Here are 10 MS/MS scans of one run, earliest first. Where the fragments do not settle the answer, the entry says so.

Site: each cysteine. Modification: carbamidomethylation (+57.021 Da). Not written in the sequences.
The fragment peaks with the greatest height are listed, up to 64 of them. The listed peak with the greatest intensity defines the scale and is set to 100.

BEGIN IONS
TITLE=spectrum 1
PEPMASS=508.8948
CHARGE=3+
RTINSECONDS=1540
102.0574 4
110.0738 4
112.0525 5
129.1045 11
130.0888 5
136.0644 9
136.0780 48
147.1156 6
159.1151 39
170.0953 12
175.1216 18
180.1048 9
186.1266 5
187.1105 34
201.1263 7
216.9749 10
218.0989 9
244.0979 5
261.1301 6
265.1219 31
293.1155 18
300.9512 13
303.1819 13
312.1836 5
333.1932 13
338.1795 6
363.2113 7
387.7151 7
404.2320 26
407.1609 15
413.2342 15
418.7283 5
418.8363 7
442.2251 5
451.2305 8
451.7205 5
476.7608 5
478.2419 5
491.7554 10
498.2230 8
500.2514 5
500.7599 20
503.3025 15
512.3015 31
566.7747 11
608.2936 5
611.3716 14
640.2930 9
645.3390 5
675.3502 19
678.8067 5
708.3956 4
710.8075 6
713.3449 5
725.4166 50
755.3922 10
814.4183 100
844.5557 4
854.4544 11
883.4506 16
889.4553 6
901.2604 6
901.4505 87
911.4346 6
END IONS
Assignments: 175.12 -> y(1)+ +R | 503.30 -> y(4)+ +EAK | 675.35 -> y(6)+ +GD | 338.18 -> y(6)++ | 387.72 -> y(7)++ +V | 889.46 -> y(8)+ +D | 566.77 -> y(10)++ +NE | 640.29 -> y(11)++ +M(ox) | 608.29 -> y(11)-CH4SO++ | 218.10 -> a(2)+ | 102.06 -> imm. E
Call: NMM(ox)NEDVGDEAKR
Posterior probability: 90%
Calculated monoisotopic mass: 1523.6344 Da
Precursor error: +18.4 ppm
Share of listed intensity explained: 12%
Precursor neutral mass: 1523.663 Da

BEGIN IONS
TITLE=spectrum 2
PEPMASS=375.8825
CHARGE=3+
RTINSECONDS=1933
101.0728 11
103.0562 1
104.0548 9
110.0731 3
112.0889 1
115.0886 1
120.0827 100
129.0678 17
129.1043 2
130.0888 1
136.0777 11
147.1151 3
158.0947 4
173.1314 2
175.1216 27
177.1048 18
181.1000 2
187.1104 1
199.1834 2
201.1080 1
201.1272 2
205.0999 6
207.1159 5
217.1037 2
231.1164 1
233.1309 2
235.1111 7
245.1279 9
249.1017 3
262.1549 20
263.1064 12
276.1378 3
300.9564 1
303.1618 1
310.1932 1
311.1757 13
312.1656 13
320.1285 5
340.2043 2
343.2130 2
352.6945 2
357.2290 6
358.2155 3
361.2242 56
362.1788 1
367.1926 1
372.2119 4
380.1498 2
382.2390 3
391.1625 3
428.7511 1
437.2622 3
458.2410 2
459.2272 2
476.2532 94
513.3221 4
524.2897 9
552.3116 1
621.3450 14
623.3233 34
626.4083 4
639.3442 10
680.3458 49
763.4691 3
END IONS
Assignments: 513.32 -> y(5)+ | 626.41 -> y(6)+ +L | 763.47 -> y(7)+ +H | 382.24 -> y(7)++ | 235.11 -> b(2)+ +AY | 207.12 -> a(2)+ | 101.07 -> imm. Q | 110.07 -> imm. H | 112.09 -> imm. R-NH3 | 136.08 -> imm. Y
Call: AYQHLGRPLA
Posterior probability: 90%
Calculated monoisotopic mass: 1124.6091 Da
Precursor error: +14.7 ppm
Share of listed intensity explained: 8%
Protein match: Holliday junction branch migration complex subunit RuvB (ruvB, A0A1D2KC19)
Precursor neutral mass: 1124.626 Da
Probably co-isolated: AGFDVSR (2+), giving 129.07 -> b(2)+ | 175.12 -> y(1)+ | 262.15 -> y(2)+ | 276.14 -> b(3)+ | 361.22 -> y(3)+ | 476.25 -> y(4)+ | 623.32 -> y(5)+ | 680.35 -> y(6)+

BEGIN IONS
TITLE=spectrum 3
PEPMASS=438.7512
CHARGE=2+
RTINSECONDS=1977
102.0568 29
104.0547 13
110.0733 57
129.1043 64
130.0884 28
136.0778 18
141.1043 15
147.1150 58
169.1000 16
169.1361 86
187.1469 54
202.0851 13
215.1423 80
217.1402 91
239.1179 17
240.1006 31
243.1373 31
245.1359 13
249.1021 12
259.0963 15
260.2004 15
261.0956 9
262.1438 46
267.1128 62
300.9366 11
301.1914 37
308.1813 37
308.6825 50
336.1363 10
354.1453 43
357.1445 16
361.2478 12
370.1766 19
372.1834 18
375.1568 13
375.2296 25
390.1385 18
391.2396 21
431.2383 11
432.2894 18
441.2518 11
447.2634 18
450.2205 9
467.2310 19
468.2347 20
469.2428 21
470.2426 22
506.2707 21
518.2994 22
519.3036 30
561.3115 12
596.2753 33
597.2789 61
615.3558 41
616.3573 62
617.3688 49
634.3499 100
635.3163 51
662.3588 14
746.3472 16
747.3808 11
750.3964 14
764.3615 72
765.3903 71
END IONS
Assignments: 147.12 -> y(1)+ +K | 301.19 -> y(3)+ +PG | 561.31 -> y(5)+ +PY | 662.36 -> y(6)+ +T | 215.14 -> b(2)+ +TL | 129.10 -> y(1)-H2O+ | 130.09 -> y(1)-NH3+ | 187.15 -> a(2)+ | 136.08 -> imm. Y
Call: TLTPYPGK
Posterior probability: 90%
Calculated monoisotopic mass: 875.4753 Da
Precursor error: +14.3 ppm
Share of listed intensity explained: 18%
Protein match: RNA polymerase sigma-54 factor (rpoN, A0A1D2LU76)
Precursor neutral mass: 875.488 Da
Probably co-isolated: HESLEVPASNVK (3+), giving 267.11 -> b(2)+ | 354.15 -> b(3)+ | 447.26 -> y(4)+ | 467.23 -> b(4)+ | 518.30 -> y(5)+ | 596.28 -> b(5)+ | 615.36 -> y(6)+

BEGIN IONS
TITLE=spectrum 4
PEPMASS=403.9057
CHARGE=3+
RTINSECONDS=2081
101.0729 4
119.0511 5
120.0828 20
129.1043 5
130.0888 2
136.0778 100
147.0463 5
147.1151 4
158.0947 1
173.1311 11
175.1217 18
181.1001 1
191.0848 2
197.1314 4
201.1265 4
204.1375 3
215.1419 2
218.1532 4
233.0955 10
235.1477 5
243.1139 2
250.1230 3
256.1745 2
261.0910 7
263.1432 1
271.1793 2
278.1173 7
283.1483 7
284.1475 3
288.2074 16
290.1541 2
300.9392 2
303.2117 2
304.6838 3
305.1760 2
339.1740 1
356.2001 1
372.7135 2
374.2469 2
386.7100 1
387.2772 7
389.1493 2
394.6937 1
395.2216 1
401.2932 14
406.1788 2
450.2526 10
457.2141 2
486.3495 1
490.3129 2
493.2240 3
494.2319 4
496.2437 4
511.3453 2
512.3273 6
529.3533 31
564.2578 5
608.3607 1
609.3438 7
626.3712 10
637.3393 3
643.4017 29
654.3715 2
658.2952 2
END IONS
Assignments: 147.12 -> y(1)+ +K | 204.14 -> y(2)+ +G | 374.25 -> y(4)+ +AV | 130.09 -> y(1)-NH3+ | 120.08 -> imm. F
Call: KLTFTGSTAVGK
Posterior probability: 90%
Calculated monoisotopic mass: 1208.6765 Da
Precursor error: +15.5 ppm
Share of listed intensity explained: 7%
Precursor neutral mass: 1208.695 Da

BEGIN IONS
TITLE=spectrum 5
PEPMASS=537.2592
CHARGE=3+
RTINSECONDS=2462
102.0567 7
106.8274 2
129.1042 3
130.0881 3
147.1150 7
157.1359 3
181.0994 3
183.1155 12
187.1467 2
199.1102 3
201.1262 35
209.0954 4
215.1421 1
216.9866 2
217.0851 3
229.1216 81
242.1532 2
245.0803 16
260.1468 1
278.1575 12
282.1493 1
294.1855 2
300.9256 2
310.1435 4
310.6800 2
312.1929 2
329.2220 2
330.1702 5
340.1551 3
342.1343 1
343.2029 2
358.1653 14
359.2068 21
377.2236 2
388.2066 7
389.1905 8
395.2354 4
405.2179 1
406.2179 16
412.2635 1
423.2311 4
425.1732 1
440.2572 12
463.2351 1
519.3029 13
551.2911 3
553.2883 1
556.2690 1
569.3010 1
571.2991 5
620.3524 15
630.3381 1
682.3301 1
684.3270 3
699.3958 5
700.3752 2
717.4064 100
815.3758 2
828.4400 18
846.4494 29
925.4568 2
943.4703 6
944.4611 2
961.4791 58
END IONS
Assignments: 440.26 -> b(4)-H2O+ | 571.30 -> b(5)-H2O+
Call: TKIDMSDIDEATDR
Posterior probability: 60%
Precursor neutral mass: 1608.756 Da

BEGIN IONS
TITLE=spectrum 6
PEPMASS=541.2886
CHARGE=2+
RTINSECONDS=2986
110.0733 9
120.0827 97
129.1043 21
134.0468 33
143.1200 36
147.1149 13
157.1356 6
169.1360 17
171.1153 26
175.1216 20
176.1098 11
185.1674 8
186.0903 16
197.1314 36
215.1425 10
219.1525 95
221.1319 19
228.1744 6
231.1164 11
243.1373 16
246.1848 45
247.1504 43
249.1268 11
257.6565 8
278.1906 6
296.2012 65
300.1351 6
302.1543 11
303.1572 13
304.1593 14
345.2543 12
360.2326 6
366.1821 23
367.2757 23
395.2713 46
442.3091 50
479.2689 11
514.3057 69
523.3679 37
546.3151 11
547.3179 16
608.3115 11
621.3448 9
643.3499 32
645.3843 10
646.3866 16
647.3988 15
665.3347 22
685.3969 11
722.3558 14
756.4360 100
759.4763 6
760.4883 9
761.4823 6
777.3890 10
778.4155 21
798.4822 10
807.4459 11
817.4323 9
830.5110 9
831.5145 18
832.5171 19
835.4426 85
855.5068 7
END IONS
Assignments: 134.05 -> y(1)+ +D | 366.18 -> b(3)+ +IDH | 479.27 -> b(4)+ +L | 608.31 -> b(5)+ +E | 665.33 -> b(6)+ +G | 778.42 -> b(7)+ +L | 835.44 -> b(8)+ +G | 817.43 -> b(8)-H2O+ | 807.45 -> a(8)+ | 110.07 -> imm. H
Call: IDHLEGLGLD
Posterior probability: 90%
Calculated monoisotopic mass: 1080.5451 Da
Precursor error: +16.2 ppm
Share of listed intensity explained: 16%
Precursor neutral mass: 1080.563 Da

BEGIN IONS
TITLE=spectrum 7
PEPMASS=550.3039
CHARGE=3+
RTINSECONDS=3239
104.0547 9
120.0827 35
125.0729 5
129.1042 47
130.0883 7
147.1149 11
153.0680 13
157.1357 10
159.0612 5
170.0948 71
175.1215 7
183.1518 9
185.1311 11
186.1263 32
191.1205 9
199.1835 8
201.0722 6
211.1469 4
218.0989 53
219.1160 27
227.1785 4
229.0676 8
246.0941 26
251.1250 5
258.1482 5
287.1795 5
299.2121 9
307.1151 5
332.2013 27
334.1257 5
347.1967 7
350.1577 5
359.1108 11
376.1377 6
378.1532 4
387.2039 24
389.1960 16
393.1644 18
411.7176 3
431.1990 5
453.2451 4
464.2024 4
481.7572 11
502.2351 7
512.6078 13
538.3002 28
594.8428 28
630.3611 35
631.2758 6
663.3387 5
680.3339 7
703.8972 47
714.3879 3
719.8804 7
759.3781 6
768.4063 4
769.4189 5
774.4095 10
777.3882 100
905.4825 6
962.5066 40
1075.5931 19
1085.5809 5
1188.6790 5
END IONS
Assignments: 175.12 -> y(1)+ +R | 387.20 -> y(3)+ +PD | 502.24 -> y(4)+ +D | 714.39 -> y(6)+ +IV | 663.34 -> y(11)++ | 719.88 -> y(12)++ +L | 768.41 -> y(13)++ +P | 512.61 -> y(13)+++ | 211.15 -> b(2)+ +LP | 183.15 -> a(2)+ | 104.05 -> imm. M
Call: LPLDVHLM(ox)IVDPDR
Posterior probability: 90%
Calculated monoisotopic mass: 1647.8654 Da
Precursor error: +14.8 ppm
Share of listed intensity explained: 9%
Protein match: Ribulose-phosphate 3-epimerase (rpe, A0A1D2LDR8)
Precursor neutral mass: 1647.890 Da

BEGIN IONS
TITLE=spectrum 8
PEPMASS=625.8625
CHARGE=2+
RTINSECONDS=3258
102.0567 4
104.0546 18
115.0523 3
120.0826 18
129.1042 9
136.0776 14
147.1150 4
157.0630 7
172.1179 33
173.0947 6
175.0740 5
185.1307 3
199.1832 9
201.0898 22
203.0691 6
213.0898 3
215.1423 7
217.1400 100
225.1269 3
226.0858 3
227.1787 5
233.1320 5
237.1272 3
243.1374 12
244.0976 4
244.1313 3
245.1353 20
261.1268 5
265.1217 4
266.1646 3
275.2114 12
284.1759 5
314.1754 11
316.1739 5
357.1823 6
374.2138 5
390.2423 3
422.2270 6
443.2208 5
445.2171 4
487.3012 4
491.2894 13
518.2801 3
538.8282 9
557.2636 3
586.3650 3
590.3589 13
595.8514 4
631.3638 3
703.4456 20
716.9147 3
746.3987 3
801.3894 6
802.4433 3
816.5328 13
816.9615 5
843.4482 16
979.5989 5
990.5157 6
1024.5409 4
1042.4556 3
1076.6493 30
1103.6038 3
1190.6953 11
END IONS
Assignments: 147.12 -> y(1)+ +K | 1024.54 -> y(9)+ | 227.18 -> b(2)+ +LI | 199.18 -> a(2)+ | 120.08 -> imm. F
Call: LIELTNFVSSK
Posterior probability: 60%
Precursor neutral mass: 1249.710 Da

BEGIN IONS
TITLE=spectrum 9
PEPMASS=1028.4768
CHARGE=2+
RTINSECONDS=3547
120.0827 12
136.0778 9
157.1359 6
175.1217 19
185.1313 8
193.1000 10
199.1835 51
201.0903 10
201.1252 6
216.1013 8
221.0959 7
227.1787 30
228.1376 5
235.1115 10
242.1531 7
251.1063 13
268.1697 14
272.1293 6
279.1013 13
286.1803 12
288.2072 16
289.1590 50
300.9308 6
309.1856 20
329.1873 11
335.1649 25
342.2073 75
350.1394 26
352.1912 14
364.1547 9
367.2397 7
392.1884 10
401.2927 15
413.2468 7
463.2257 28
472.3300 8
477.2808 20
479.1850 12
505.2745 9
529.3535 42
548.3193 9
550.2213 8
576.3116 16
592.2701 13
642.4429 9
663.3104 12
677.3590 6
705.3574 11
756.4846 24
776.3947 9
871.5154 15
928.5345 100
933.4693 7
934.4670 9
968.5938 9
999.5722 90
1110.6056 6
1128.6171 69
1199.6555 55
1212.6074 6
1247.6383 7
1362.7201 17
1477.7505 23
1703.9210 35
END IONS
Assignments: 201.13 -> y(2)-H2O+ | 329.19 -> y(3)-H2O+ | 235.11 -> a(2)+ | 350.14 -> a(3)+ | 120.08 -> imm. F
Call: FDDEAMTEEEAISQLQTV
Posterior probability: 60%
Precursor neutral mass: 2054.939 Da

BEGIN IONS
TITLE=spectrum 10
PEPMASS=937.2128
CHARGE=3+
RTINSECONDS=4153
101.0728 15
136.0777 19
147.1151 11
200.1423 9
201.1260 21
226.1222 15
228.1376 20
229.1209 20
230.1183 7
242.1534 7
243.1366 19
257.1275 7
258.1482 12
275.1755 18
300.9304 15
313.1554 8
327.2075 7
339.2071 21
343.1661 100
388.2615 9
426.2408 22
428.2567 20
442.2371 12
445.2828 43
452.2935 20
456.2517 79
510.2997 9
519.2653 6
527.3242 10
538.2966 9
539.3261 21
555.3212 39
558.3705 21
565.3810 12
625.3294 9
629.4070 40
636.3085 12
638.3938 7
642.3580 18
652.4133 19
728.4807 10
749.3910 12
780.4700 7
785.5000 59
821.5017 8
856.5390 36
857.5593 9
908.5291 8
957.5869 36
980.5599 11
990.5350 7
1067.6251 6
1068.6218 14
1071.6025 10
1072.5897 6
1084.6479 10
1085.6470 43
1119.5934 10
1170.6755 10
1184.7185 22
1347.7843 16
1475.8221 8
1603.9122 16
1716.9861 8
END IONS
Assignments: 147.12 -> y(1)+ +K | 275.18 -> y(2)+ +Q | 388.26 -> y(3)+ +I | 445.28 -> y(4)+ +G | 558.37 -> y(5)+ +L | 629.41 -> y(6)+ +A | 728.48 -> y(7)+ +V | 785.50 -> y(8)+ +G | 856.54 -> y(9)+ +A | 957.59 -> y(10)+ +T | 1085.65 -> y(11)+ +Q | 1184.72 -> y(12)+ +V | 1347.78 -> y(13)+ +Y | 1603.91 -> y(16)+ +GAQ | 1716.99 -> y(17)+ +I | 1084.65 -> y(21)++ | 229.12 -> b(2)+ +DL | 343.17 -> b(3)+ +N | 456.25 -> b(4)+ +L | 555.32 -> b(5)+ +V | 642.36 -> b(6)+ +S | 980.56 -> b(9)+ +PQI | 258.15 -> y(2)-NH3+ | 428.26 -> y(4)-NH3+ | 1068.62 -> y(11)-NH3+ | 538.30 -> b(5)-NH3+ | 625.33 -> b(6)-NH3+ | 201.13 -> a(2)+ | 527.32 -> a(5)+ | 200.14 -> int LN-CO | 226.12 -> int PQ | 228.14 -> int LN | 230.12 -> int QT | 242.15 -> int QI | 257.13 -> int GAQ | 313.16 -> int SPQ | 327.21 -> int NLV | 339.21 -> int PQI | 426.24 -> int SPQI | 452.29 -> int PQII | 519.27 -> int QYVQ | 565.38 -> int PQIII | 101.07 -> imm. Q | 136.08 -> imm. Y
Call: DLNLVSPQIIIGAQYVQTAGVALGIQK
Posterior probability: 99%
Calculated monoisotopic mass: 2808.5749 Da
Precursor error: +14.8 ppm
Share of listed intensity explained: 82%
Protein match: Pyruvate dehydrogenase E1 component subunit alpha (pdhA, A0A1D2LH44)
Precursor neutral mass: 2808.617 Da

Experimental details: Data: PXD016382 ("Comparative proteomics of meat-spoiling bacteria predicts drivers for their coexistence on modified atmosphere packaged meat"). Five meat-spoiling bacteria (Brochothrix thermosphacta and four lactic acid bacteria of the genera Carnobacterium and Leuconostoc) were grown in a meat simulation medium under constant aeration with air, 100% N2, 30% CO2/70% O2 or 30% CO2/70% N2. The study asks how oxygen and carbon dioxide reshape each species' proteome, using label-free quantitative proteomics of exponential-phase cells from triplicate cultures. The proteins underwent trypsin digestion. Fragmentation: HCD; instrument: Q Exactive HF-X.